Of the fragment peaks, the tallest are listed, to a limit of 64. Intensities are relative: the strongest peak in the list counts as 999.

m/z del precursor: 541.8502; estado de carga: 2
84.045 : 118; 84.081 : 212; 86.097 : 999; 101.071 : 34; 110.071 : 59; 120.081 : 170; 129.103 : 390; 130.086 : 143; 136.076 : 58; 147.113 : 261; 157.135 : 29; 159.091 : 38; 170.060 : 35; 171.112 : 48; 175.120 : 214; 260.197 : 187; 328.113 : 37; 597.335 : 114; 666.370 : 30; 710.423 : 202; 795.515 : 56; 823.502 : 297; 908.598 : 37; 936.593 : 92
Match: RTPLELLLK (99%)
Formula: C50H91N13O13; Error: -0.1 ppm; Intensity explained: 81%; Bonds covered: 4 of 8; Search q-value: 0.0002; Measured neutral mass: 1081.686 Da; Stretches of unproven order: R1-E5
Peak annotations: 84.045 -> imm(E-H2O), 84.081 -> imm(K-NH3), 86.097 -> imm(L/I), 129.103 -> y1-H2O, 130.086 -> y1-NH3, 147.113 -> y1, 260.197 -> y2, 597.335 -> b5, 710.423 -> b6, 795.515 -> a7, 823.502 -> b7, 908.598 -> a8, 936.593 -> b8

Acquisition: The analysed material came from Microbacterium sp. The sample: strain: HG3. Protein digestion was performed with trypsin. Mass spectrometer: Q Exactive HF.